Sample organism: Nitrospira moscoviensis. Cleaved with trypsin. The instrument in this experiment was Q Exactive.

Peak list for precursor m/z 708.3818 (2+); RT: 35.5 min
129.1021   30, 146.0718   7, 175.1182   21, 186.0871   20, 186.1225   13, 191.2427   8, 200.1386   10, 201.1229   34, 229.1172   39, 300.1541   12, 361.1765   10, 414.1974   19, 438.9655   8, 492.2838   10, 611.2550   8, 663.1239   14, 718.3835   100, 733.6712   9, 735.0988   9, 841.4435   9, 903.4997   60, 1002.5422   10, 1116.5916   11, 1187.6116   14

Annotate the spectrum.
175.1182 [y_1], 186.0871 [internal-AN], 186.1225 [internal-GK], 201.1229 [a_2], 229.1172 [b_2], 300.1541 [b_3], 414.1974 [b_4], 718.3835 [y_6], 903.4997 [y_8]

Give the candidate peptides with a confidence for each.
VEANVGKPEVAFR
Estimated confidence: 0.99

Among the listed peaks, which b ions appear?
b2, b3 and b4.

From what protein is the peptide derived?
Elongation factor G (fusA, A0A0K2G9I2), residues 471 to 483.

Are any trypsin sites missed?
No.